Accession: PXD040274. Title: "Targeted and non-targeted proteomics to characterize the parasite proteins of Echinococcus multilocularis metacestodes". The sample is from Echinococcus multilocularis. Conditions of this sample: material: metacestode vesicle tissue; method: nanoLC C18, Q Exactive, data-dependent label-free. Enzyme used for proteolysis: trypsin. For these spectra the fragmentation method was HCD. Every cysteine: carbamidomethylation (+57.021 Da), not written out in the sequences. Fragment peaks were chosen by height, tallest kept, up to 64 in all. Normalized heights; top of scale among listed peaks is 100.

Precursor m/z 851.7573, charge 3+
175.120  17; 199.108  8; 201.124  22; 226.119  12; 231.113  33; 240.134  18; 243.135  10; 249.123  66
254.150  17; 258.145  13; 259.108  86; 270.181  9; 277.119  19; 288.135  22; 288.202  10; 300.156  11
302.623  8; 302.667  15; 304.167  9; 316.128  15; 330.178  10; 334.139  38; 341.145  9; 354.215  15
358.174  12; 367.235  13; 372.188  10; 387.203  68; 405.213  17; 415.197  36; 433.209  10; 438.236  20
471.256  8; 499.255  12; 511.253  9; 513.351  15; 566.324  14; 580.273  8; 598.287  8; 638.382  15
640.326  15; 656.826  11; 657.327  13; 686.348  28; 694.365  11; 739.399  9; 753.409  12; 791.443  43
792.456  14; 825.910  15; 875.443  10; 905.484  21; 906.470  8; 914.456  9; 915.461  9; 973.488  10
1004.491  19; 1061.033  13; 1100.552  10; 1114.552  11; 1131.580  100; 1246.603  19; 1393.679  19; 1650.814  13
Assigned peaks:
438.236: y3 +YQK
566.324: y4 +K
791.443: y6 +PQ
905.484: y7 +N
1131.580: y9 +PE
1246.603: y10 +D
1393.679: y11 +F
1650.814: y14 +GSL
825.910: y14^2
875.443: y15^2 +V
1004.491: y18^2 +SGN
1061.033: y19^2 +L
277.119: b2 +EF
334.139: b3 +G
433.209: b4 +V
258.145: y2-17
1114.552: y9-17
259.108: b2-18
316.128: b3-18
415.197: b4-18
249.123: a2
405.213: a4
201.124: int. LS
226.119: int. PQ
270.181: int. GVL
304.167: int. FGV
341.145: int. PEN
354.215: int. PQK
358.174: int. SGNV
372.188: int. LSGN
Candidates:
  EFGVLSGNVGSLFDPENPQKYQK (confidence 99%)
PTMs: none
Mass error: -1.8 ppm
Share of listed intensity explained: 59%
Cleavages seen: 13 of 22
Measured neutral mass: 2552.250 Da
Order not shown by the fragments: E1-F2, S6-N8, G10-L12, P15-E16, P18-Q19, Y21-K23